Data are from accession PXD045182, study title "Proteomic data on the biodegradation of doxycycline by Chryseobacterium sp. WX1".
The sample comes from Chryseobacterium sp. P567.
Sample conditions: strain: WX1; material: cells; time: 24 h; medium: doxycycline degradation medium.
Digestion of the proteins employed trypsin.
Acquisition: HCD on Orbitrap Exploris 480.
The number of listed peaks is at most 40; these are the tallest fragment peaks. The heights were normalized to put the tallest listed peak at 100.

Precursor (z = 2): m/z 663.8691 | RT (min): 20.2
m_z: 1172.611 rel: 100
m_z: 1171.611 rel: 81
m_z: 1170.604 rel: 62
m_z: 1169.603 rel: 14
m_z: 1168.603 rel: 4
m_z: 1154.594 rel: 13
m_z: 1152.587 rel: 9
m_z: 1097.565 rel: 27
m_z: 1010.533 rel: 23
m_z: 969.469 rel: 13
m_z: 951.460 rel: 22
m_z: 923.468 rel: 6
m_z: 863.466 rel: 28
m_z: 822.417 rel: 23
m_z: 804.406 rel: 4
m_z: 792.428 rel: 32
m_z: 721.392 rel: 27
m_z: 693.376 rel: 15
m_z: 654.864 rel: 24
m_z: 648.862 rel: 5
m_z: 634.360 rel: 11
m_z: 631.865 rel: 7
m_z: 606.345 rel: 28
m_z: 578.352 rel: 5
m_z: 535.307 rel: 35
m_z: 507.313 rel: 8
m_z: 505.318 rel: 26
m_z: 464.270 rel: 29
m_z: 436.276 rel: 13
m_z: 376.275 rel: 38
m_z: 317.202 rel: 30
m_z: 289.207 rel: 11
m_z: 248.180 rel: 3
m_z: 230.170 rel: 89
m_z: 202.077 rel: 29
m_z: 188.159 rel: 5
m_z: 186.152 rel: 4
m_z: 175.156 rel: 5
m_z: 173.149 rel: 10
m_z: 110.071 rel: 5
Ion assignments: 376.275 y1; 505.318 y2; 634.360 y3; 721.392 y4; 792.428 y5; 863.466 y6; 1010.533 y7; 317.202 b1; 464.270 b2; 535.307 b3; 606.345 b4; 693.376 b5; 822.417 b6; 951.460 b7; 804.406 b6-H2O; 289.207 a1; 436.276 a2; 507.313 a3; 578.352 a4; 923.468 a7; 654.864 p-H2O^2; 230.170 intact tag
Ranking:
- [TMT6plex]-SFAASEEK[TMT6plex] | 99%
Mods: a TMT 6/10/11-plex tag on the N-terminus and a TMT 6/10/11-plex tag on K8
Molecular formula: C53[13C]8H97N11[15N]2O19
Theoretical neutral mass: 1325.7233 Da
Explained intensity: 57%
Source protein: 30S ribosomal protein THX (EG352_12575, A0AAD1DVV0)
Position in protein: 29-36
Order not shown by the fragments: none